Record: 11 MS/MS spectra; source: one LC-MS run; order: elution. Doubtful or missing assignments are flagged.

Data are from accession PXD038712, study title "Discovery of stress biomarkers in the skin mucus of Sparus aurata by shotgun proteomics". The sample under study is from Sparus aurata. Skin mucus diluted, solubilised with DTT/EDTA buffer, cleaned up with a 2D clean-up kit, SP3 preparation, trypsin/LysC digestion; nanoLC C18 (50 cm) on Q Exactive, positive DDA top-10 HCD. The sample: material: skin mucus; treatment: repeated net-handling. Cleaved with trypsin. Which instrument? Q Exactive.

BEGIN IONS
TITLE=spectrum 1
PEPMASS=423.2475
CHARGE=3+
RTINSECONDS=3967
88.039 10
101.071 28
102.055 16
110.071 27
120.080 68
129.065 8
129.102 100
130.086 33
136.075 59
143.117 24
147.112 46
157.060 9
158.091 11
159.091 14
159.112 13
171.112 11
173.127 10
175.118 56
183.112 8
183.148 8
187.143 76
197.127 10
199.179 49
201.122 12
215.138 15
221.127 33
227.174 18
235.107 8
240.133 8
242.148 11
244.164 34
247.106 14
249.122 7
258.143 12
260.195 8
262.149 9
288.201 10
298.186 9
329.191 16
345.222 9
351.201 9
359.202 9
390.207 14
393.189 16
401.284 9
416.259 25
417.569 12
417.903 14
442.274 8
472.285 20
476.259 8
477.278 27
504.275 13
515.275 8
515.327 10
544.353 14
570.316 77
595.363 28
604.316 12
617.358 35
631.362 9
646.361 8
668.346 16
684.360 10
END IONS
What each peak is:
175.118 → y1+
262.149 → y2+
359.202 → y3+
472.285 → y4+
684.360 → y6+
477.278 → y8++
570.316 → y9++
158.091 → b2++
390.207 → b6-NH3++
417.569 → prec-NH3+++
88.039 → imm(D)
159.091 → imm(W)
417.903 → prec-NH3+++ M+1
Shortlist:
1. KWIRPDLPSR (0.99)
Molecular formula: C58H94N18O14; Precursor error: +0.8 ppm; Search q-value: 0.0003; Protein match: Cystathionine beta-synthase (CBS, A0A671XCX4)

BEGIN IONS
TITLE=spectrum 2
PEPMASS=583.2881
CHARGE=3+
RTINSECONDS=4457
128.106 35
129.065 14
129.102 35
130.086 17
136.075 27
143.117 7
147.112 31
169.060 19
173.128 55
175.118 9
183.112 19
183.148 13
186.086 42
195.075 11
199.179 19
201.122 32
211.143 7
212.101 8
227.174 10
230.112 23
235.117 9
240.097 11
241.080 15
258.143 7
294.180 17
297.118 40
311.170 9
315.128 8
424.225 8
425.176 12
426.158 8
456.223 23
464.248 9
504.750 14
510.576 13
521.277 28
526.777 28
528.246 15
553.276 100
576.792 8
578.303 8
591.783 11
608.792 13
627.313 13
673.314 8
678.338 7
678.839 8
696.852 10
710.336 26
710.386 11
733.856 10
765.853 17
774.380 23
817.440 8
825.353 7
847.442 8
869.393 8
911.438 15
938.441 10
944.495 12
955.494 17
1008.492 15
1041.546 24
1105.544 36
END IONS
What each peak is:
147.112 → y1+
294.180 → y2+
528.246 → y4+
627.313 → y5+
774.380 → y6+
911.438 → y7+
456.223 → y7++
1008.492 → y8+
504.750 → y8++
1105.544 → y9+
553.276 → y9++
710.336 → y12++
201.122 → b2+
129.102 → y1-H2O+
130.086 → y1-NH3+
464.248 → y4-CH4SO+
710.386 → y6-CH4SO+
847.442 → y7-CH4SO+
424.225 → y7-CH4SO++
944.495 → y8-CH4SO+
1041.546 → y9-CH4SO+
521.277 → y9-CH4SO++
608.792 → y10-H2O++
673.314 → y11-NH3++
678.338 → y12-CH4SO++
765.853 → y13-NH3++
183.112 → b2-H2O+
311.170 → b3-H2O+
173.128 → a2+
186.086 → internal QG
212.101 → internal TQ-H2O
230.112 → internal TQ
235.117 → internal PH
297.118 → internal GQE-H2O
315.128 → internal GQE
578.303 → internal PPHFV
678.839 → y12-CH4SO++ M+1
Shortlist:
1. VTQGQEPPHFVSM[Oxidation]FK (0.99)
Molecular formula: C79H118N20O23S; Precursor error: +1.4 ppm; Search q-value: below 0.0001; Protein match: Scinderin like a (scinla, A0A671V506)

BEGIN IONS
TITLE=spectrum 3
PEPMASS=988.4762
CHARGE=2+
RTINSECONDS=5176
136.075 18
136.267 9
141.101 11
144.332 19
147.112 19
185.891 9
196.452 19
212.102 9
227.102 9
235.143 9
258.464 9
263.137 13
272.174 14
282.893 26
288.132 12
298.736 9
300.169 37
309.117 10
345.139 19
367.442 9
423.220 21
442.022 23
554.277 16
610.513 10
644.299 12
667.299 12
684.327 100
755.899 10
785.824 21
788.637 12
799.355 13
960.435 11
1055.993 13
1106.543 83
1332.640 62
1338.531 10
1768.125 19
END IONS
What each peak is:
147.112 → y1+
684.327 → y6+
799.355 → y7+
1106.543 → y10+
1332.640 → y12+
300.169 → b2+
644.299 → b5+
667.299 → y6-NH3+
272.174 → a2+
212.102 → internal PN
227.102 → internal PE
288.132 → internal WT
345.139 → internal TDQ
423.220 → internal PPID
Shortlist:
1. IWTDQPEPPIDPNNPDK (0.90)
Molecular formula: C88H130N22O30; Precursor error: +2.8 ppm; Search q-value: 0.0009; Protein match: Ring finger protein 31 (RNF31, A0A671YEL0)

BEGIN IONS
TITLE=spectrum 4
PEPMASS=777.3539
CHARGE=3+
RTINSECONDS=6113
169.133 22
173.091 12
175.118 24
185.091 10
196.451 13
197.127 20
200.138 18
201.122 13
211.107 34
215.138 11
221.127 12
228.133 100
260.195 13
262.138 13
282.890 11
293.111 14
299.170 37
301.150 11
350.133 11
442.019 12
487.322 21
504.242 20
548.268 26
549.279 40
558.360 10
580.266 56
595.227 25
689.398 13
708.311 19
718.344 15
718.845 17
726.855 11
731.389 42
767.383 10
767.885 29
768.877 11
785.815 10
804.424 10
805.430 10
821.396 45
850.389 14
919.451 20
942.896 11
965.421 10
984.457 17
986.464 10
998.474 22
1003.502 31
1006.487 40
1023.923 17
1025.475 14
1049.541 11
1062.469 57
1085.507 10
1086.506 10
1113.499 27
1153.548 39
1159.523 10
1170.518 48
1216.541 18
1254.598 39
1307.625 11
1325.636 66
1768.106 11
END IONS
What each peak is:
262.138 → y2+
731.389 → y7+
1023.923 → y19++
Shortlist:
1. LGIYGDM[Oxidation]GTHTC[Carbamidomethyl]GGYPGTTLDK (0.60)

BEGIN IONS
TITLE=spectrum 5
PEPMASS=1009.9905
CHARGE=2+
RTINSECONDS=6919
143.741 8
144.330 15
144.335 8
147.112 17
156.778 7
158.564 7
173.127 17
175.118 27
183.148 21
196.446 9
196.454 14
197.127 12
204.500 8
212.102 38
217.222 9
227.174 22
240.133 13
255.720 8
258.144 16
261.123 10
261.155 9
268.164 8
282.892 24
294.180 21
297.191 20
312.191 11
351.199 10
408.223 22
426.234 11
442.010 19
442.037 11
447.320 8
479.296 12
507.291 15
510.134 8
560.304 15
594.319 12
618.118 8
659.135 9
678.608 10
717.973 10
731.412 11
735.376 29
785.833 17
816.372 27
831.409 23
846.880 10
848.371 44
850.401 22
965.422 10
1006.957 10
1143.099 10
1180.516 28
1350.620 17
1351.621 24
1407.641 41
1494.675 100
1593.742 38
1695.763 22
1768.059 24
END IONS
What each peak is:
175.118 → y1+
735.376 → y6+
850.401 → y7+
965.422 → y8+
1180.516 → y10+
1350.620 → y12+
1407.641 → y13+
1494.675 → y14+
1593.742 → y15+
212.102 → b3+
426.234 → b5+
408.223 → b5-H2O+
507.291 → b6-H2O+
594.319 → b7-H2O+
240.133 → internal GLS-H2O
258.144 → internal GLS
268.164 → internal GPL
294.180 → internal PLT-H2O
312.191 → internal PLT
1351.621 → y12+ M+1
Shortlist:
1. GGPLTVSGGLSQDDINAFDR (0.99)
Molecular formula: C85H135N25O32; Precursor error: -2.0 ppm; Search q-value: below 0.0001; Protein match: Hyaluronidase (SPAM1, A0A671UDD2)

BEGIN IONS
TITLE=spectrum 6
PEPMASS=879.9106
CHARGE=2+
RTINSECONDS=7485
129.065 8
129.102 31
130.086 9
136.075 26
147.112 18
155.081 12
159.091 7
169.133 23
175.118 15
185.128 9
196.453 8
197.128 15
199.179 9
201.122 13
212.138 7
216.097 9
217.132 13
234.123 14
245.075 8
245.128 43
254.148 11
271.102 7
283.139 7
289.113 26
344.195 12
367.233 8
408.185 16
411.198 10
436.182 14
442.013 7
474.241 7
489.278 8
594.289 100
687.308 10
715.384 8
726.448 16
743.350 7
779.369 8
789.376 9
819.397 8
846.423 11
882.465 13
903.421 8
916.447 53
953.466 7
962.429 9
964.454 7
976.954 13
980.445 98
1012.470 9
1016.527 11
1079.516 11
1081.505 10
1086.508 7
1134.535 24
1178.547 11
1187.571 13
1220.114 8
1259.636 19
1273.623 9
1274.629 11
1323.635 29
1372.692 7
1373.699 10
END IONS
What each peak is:
147.112 → y1+
980.445 → y8+
1079.516 → y9+
1323.635 → y11+
289.113 → b3+
436.182 → b4+
779.369 → b7+
129.102 → y1-H2O+
130.086 → y1-NH3+
819.397 → y7-CH4SO+
916.447 → y8-CH4SO+
962.429 → y8-H2O+
1259.636 → y11-CH4SO+
271.102 → b3-H2O+
408.185 → a4+
254.148 → internal VPG
283.139 → internal PGQ
344.195 → internal PFV
411.198 → internal PGQQ
687.308 → internal PGQQFE
Shortlist:
1. SSNFPFVPGQQFEM[Oxidation]K (0.90)
Molecular formula: C80H115N19O24S; Precursor error: -0.9 ppm; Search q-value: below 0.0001

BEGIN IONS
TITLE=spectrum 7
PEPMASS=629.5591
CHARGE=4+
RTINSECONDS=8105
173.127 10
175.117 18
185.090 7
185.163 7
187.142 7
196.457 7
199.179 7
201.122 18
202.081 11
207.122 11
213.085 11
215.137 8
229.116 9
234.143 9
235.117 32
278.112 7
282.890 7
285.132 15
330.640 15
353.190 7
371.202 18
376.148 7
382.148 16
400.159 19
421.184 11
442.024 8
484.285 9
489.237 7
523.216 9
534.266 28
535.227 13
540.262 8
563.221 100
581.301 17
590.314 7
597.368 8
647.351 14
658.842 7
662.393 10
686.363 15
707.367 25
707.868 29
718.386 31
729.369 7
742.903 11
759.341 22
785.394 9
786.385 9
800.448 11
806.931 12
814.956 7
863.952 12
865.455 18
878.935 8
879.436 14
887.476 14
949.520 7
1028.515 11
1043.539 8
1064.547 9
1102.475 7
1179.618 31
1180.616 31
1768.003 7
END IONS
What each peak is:
234.143 → y2+
371.202 → y3+
484.285 → y4+
597.368 → y5+
1179.618 → y11+
590.314 → y11++
658.842 → y12++
707.367 → y13++
878.935 → y16++
285.132 → b2+
400.159 → b3+
563.221 → b4+
330.640 → b5++
759.341 → b6+
1102.475 → b9+
353.190 → y3-H2O+
1064.547 → y10-H2O+
581.301 → y11-H2O++
382.148 → b3-H2O+
535.227 → a4+
376.148 → internal DYP
523.216 → internal FDYP
540.262 → internal PVVED
707.868 → y13++ M+1
879.436 → y16++ M+1
1180.616 → y11+ M+1
Shortlist:
1. HFDYPVVEDPHPNGAGWLIHSK (0.99)
Molecular formula: C117H163N31O32; Precursor error: -0.3 ppm; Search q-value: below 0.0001; Protein match: Plakophilin 1b (PKP1, A0A671YUV4)

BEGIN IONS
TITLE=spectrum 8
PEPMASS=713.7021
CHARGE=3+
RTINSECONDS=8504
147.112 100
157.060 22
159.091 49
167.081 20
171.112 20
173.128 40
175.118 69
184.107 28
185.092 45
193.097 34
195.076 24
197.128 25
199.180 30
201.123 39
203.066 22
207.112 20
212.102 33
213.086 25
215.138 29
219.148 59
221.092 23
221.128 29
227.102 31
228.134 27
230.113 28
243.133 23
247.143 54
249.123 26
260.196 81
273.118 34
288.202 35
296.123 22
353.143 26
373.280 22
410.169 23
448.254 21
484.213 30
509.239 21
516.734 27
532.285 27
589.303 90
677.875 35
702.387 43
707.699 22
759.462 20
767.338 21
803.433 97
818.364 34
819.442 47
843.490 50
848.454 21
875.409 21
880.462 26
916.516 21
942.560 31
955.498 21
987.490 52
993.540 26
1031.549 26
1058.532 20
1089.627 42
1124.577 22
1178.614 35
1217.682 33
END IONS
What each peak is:
147.112 → y1+
260.196 → y2+
373.280 → y3+
843.490 → y7+
942.560 → y8+
1089.627 → y9+
1217.682 → y10+
677.875 → y11++
819.442 → y13++
955.498 → y16++
230.113 → b2+
212.102 → b2-H2O+
213.086 → b2-NH3+
484.213 → b5-H2O+
767.338 → b7-H2O+
516.734 → b9-H2O++
818.364 → b14-H2O++
707.699 → prec-H2O+++
273.118 → internal TGN
159.091 → imm(W)
Shortlist:
1. QTTGNPWHQFVENNLILK (0.99)
Molecular formula: C97H147N27O28; Precursor error: -3.0 ppm; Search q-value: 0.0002; Protein match: 3-phosphoinositide-dependent protein kinase 1 (PDPK1, A0A671WI23)

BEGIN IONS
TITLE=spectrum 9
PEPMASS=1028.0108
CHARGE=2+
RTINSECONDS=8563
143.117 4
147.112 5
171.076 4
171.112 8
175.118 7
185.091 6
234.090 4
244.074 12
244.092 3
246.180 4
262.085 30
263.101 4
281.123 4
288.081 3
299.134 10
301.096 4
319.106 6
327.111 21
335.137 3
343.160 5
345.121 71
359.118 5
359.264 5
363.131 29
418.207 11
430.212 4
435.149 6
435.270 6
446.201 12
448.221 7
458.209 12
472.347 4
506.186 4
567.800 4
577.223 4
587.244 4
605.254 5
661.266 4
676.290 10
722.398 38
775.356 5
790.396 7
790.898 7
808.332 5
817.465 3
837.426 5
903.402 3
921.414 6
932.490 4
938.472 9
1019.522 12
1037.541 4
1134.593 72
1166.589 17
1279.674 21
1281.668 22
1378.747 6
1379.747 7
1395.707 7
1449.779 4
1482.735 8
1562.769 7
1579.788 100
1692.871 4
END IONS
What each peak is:
175.118 → y1+
435.270 → y3+
722.398 → y6+
837.426 → y7+
938.472 → y8+
1037.541 → y9+
1134.593 → y10+
567.800 → y10++
1281.668 → y11+
1395.707 → y12+
1482.735 → y13+
1579.788 → y14+
790.396 → y14++
1692.871 → y15+
262.085 → b2+
363.131 → b3+
921.414 → b8+
1019.522 → y9-H2O+
1562.769 → y14-NH3+
244.074 → b2-H2O+
345.121 → b3-H2O+
458.209 → b4-H2O+
903.402 → b8-H2O+
234.090 → a2+
335.137 → a3+
185.091 → internal PS
281.123 → internal PSN-H2O
299.134 → internal PSN
446.201 → internal PSNF
790.898 → y14++ M+1
Shortlist:
1. C[Carbamidomethyl]TTLPSNFPVTDGMVFLR (0.90)
Molecular formula: C91H143N23O27S2; Precursor error: +5.1 ppm; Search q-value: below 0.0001

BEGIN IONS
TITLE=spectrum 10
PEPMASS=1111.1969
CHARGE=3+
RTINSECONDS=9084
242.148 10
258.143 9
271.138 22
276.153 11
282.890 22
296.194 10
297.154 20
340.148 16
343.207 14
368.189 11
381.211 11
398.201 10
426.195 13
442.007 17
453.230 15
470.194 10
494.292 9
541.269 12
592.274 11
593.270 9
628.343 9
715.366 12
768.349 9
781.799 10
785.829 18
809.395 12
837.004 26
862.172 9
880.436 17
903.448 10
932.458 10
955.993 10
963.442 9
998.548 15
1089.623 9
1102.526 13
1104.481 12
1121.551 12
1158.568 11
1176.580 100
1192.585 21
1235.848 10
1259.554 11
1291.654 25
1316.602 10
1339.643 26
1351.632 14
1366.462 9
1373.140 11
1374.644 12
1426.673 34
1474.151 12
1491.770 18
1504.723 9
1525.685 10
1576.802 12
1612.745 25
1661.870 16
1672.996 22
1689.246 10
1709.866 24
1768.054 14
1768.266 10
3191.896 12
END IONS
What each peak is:
381.211 → y3+
494.292 → y4+
809.395 → y7+
880.436 → y8+
1176.580 → y11+
1339.643 → y12+
1426.673 → y13+
1612.745 → y14+
1158.568 → y21++
1259.554 → b13+
258.143 → a3+
271.138 → internal AQA
297.154 → internal PAQ
368.189 → internal PAQA
Shortlist:
1. GVEEAMGVENSGVLYALWSYPAQAADELSFK (0.90)
Molecular formula: C150H223N35O49S; Precursor error: -2.0 ppm; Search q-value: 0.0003; Protein match: Protein phosphatase 1, regulatory subunit 13 like (ppp1r13l, A0A671XLK4)

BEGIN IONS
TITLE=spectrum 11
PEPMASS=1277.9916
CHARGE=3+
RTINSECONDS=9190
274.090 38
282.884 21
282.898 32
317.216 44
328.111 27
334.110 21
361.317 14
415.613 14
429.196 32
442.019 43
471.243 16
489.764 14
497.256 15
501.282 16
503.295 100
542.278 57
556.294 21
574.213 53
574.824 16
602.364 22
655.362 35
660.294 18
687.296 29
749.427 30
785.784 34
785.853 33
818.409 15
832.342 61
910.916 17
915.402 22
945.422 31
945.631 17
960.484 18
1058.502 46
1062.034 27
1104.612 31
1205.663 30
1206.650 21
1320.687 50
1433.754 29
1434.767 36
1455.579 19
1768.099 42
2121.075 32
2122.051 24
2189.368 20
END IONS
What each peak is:
317.216 → y3+
503.295 → y4+
602.364 → y5+
749.427 → y6+
1104.612 → y10+
1205.663 → y11+
1320.687 → y12+
556.294 → b5+
655.362 → b6+
328.111 → internal PDD
429.196 → internal AEEV
574.213 → internal PDDVM[Oxidation]
660.294 → internal PGEFTQ
687.296 → internal PDDVM[Oxidation]I
Shortlist:
1. LIAEEVPGEFTQGDLLPDDVM[Oxidation]ILDTGAQVFVWIGK (0.90)
Molecular formula: C175H271N39O55S; Precursor error: +5.2 ppm; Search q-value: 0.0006; Protein match: Scinderin like a (scinla, A0A671V536)